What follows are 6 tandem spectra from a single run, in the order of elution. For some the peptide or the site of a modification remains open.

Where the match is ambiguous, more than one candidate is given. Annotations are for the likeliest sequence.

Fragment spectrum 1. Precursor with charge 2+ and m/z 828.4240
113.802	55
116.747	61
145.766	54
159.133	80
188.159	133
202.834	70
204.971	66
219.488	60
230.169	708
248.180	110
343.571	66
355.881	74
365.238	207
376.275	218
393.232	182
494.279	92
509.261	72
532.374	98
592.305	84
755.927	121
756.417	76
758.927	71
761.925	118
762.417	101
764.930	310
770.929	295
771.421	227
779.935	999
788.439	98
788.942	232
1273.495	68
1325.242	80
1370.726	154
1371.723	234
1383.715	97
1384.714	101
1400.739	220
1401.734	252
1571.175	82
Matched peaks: 376.275 -> y1 +K[TMT6plex], 532.374 -> y2 +R, 393.232 -> b1 +[TMT6plex]-Y, 494.279 -> b2 +T, 365.238 -> a1, 230.169 -> intact tag
Proposed sequence: [TMT6plex]-YTT[Phospho]TSSSSRK[TMT6plex]
Estimated confidence: 20%
Could also be: [TMT6plex]-YTTTSSSS[Phospho]RK[TMT6plex] (20%); [TMT6plex]-YTTTSS[Phospho]SSRK[TMT6plex] (15%); [TMT6plex]-YTTTSSS[Phospho]SRK[TMT6plex] (10%); something unlisted (35%)
Positional isomers that this scan does not fully resolve.

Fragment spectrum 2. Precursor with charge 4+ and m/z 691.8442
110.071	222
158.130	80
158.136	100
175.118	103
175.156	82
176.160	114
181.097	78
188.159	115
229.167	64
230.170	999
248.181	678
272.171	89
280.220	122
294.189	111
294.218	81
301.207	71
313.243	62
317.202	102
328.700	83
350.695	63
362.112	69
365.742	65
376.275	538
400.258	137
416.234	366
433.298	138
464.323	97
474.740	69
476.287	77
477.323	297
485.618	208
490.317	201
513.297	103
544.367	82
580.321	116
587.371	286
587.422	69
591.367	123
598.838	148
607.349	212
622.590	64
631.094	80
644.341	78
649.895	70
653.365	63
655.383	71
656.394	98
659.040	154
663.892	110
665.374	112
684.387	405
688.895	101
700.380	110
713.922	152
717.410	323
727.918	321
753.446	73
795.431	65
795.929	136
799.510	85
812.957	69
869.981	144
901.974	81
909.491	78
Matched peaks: 376.275 -> y1 +K[TMT6plex], 477.323 -> y2 +T, 591.367 -> y3 +N, 587.422 -> b1 +[TMT6plex]-K[TMT6plex], 294.218 -> b1^2, 799.510 -> b3 +PD, 400.258 -> b3^2, 607.349 -> b6^2 +REE, 663.892 -> b7^2 +I, 727.918 -> b8^2 +Q, 485.618 -> b8^3, 901.974 -> b11^2 +M[Oxidation]SN, 717.410 -> y5-H3PO4, 598.838 -> b6-NH3^2, 655.383 -> b7-NH3^2, 230.170 -> intact tag
Proposed sequence: [TMT6plex]-K[TMT6plex]PDREEIQM[Oxidation]SNM[Oxidation]GS[Phospho]NTK[TMT6plex]
Estimated confidence: 98%
Could also be: none in contention

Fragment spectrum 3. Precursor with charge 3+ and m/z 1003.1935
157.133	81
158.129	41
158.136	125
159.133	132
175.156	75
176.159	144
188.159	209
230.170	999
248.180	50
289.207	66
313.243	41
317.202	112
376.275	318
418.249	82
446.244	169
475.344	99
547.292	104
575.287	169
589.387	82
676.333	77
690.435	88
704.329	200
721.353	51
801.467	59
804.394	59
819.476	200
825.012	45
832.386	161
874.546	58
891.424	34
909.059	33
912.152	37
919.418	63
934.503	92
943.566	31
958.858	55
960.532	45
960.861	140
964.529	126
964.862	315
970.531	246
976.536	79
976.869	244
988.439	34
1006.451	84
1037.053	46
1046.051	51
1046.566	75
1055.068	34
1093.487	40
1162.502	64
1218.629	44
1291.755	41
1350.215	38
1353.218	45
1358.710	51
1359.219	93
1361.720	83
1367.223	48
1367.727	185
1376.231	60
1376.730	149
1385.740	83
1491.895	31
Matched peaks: 376.275 -> y1 +K[TMT6plex], 475.344 -> y2 +V, 589.387 -> y3 +N, 690.435 -> y4 +T, 819.476 -> y5 +E, 934.503 -> y6 +D, 1291.755 -> y7 +K[TMT6plex], 825.012 -> y8^2 +K[TMT6plex], 874.546 -> y9^2 +V, 317.202 -> b1 +[TMT6plex]-S, 446.244 -> b2 +E, 575.287 -> b3 +E, 704.329 -> b4 +E, 832.386 -> b5 +Q, 919.418 -> b6 +S, 1006.451 -> b7 +S, 1093.487 -> b8 +S, 801.467 -> y5-H2O, 909.059 -> y10-H3PO4^2, 988.439 -> b7-H2O, 1162.502 -> b9-H3PO4, 1046.051 -> b13-H3PO4^2, 289.207 -> a1, 418.249 -> a2, 547.292 -> a3, 676.333 -> a4, 804.394 -> a5, 891.424 -> a6, 970.531 -> precursor-H3PO4^3, 230.170 -> intact tag
Proposed sequence: [TMT6plex]-SEEEQSSSS[Phospho]VK[TMT6plex]K[TMT6plex]DETNVK[TMT6plex]
Estimated confidence: 98%
Could also be: none in contention

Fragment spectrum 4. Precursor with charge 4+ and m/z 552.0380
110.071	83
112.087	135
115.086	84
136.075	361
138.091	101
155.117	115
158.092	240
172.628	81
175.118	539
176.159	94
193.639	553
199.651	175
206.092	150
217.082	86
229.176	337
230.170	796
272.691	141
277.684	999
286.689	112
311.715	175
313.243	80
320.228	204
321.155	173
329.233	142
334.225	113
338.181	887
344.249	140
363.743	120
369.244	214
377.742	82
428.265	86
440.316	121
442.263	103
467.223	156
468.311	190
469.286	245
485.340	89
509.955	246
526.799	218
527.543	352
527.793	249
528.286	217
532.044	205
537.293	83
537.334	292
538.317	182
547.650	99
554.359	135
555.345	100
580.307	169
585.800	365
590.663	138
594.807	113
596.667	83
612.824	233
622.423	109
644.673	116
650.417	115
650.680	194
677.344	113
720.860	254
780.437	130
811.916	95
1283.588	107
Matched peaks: 175.118 -> y1 +R, 338.181 -> y2 +Y, 467.223 -> y3 +E, 580.307 -> y4 +I, 469.286 -> y5^2 +K[TMT6plex], 526.799 -> y6^2 +D, 612.824 -> y8^2 +GD, 677.344 -> y9^2 +E, 720.860 -> y10^2 +S, 193.639 -> b1^2 +[TMT6plex]-R, 485.340 -> b2 +V, 158.092 -> y1-NH3, 321.155 -> y2-NH3, 811.916 -> y12-H3PO4^2, 468.311 -> b2-NH3, 554.359 -> b3-H3PO4, 277.684 -> b3-H3PO4^2, 334.225 -> b4-H3PO4^2, 377.742 -> b5-H3PO4^2, 442.263 -> b6-H3PO4^2, 528.286 -> b8-H3PO4^2, 585.800 -> b9-H3PO4^2, 527.543 -> precursor-H3PO4^4, 217.082 -> internal-SE, 112.087 -> Imm-R-NH3, 136.075 -> Imm-Y, 230.170 -> intact tag, 527.793 -> precursor-H3PO4^4+i
Proposed sequence: [TMT6plex]-RVS[Phospho]ISEGDDK[TMT6plex]IEYR
Estimated confidence: 98%
Could also be: none in contention

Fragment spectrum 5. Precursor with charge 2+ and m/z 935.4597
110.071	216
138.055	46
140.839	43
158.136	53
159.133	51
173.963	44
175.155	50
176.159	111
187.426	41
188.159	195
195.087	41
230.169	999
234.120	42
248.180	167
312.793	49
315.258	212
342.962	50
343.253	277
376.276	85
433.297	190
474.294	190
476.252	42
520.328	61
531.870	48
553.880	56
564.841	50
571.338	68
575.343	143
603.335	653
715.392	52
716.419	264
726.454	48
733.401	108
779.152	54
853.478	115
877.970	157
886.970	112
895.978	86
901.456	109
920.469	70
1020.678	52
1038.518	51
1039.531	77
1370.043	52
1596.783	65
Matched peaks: 376.276 -> y1 +K[TMT6plex], 433.297 -> y2 +G, 520.328 -> y3 +S, 343.253 -> b1 +[TMT6plex]-L, 474.294 -> b2 +M, 603.335 -> b3 +E, 716.419 -> b4 +L, 853.478 -> b5 +H, 733.401 -> y6-H3PO4, 315.258 -> a1, 575.343 -> a3, 195.087 -> internal-HG, 110.071 -> Imm-H, 230.169 -> intact tag
Proposed sequence: [TMT6plex]-LMELHGEGSS[Phospho]SGK[TMT6plex]
Estimated confidence: 50%
Could also be: [TMT6plex]-LMELHGEGS[Phospho]SSGK[TMT6plex] (45%)
Positional isomers that this scan does not fully resolve.

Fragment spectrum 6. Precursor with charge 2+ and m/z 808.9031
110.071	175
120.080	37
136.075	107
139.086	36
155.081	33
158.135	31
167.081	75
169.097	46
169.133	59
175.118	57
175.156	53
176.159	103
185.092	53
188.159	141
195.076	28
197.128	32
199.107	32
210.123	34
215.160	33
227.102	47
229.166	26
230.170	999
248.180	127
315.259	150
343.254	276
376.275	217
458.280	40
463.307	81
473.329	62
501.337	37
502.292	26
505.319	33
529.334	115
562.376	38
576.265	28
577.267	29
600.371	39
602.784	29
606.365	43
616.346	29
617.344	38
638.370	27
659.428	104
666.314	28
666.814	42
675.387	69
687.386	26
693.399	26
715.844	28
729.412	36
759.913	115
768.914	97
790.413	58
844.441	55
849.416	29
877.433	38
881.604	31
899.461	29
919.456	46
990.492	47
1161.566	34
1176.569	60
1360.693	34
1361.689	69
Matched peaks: 376.275 -> y1 +K[TMT6plex], 505.319 -> y2 +E, 606.365 -> y3 +T, 343.254 -> b1 +[TMT6plex]-L, 529.334 -> b2 +W, 600.371 -> b3 +A, 729.412 -> b4 +E, 844.441 -> b5 +D, 675.387 -> y4-H3PO4, 790.413 -> y5-H3PO4, 919.456 -> y6-H3PO4, 990.492 -> y7-H3PO4, 1176.569 -> y8-H3PO4, 315.259 -> a1, 501.337 -> a2, 759.913 -> precursor-H3PO4^2, 230.170 -> intact tag
Proposed sequence: [TMT6plex]-LWAEDS[Phospho]TEK[TMT6plex]
Estimated confidence: 98%
Could also be: none in contention

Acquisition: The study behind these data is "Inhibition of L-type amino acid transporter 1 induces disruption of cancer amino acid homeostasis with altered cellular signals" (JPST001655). This one is from Homo sapiens. Digested with trypsin. MS used: Q Exactive.